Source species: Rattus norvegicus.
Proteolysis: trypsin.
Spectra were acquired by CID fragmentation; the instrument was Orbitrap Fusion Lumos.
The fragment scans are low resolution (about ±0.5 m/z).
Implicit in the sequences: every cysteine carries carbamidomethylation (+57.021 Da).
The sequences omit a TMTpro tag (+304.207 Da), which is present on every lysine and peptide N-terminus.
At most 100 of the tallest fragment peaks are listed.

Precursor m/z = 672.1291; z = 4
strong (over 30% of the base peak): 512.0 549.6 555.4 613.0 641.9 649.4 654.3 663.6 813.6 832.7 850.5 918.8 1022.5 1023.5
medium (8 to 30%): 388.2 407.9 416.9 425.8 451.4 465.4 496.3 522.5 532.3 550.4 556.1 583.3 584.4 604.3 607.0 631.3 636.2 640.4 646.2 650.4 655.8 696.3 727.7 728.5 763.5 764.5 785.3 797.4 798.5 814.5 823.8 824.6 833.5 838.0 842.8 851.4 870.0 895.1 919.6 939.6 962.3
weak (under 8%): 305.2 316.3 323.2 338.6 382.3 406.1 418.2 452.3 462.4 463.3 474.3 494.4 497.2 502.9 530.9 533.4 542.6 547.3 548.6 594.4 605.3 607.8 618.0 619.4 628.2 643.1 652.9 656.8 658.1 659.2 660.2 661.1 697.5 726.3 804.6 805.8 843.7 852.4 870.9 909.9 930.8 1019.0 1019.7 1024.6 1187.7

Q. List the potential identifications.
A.
1) ASSVNSPLGNKPQTLSPSHR	0.99

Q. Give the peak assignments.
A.
ion	m/z
y(4)+	496.3
y(4)+ M+1	497.2
y(9)++	512.0
b(3)-H2O+	532.3
b(3)-H2O+ M+1	533.4
y(5)+	583.3
y(5)+ M+1	584.4
y(14)+++	613.0
b(4)-H2O+	631.3
y(15)+++	641.9
b(4)+	649.4
b(4)+ M+1	650.4
y(6)+	696.3
b(5)+	763.5
b(5)+ M+1	764.5
y(11)++	785.3
y(7)+	797.4
y(12)++	813.6
b(11)++	832.7
b(6)+	850.5
b(6)+ M+1	851.4
y(13)++	870.0
y(14)++	918.8
y(15)++	962.3
y(16)++	1019.0
y(9)+	1022.5
y(9)+ M+1	1023.5
b(18)++	1187.7

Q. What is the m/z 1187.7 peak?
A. Ion: b(18)++. m/z: 1187.7. Corresponds to the first 18 residues (ASSVNSPLGNKPQTLSPS), charge 2+.

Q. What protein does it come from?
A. Zinc finger C2HC domain-containing protein 1A (Zc2hc1a, A0A8I6AU51), residues 269 to 288.

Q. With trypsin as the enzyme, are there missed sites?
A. It has none.

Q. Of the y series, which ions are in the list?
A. y4, y5, y6, y7, y9, y11, y12, y13, y14, y15 and y16.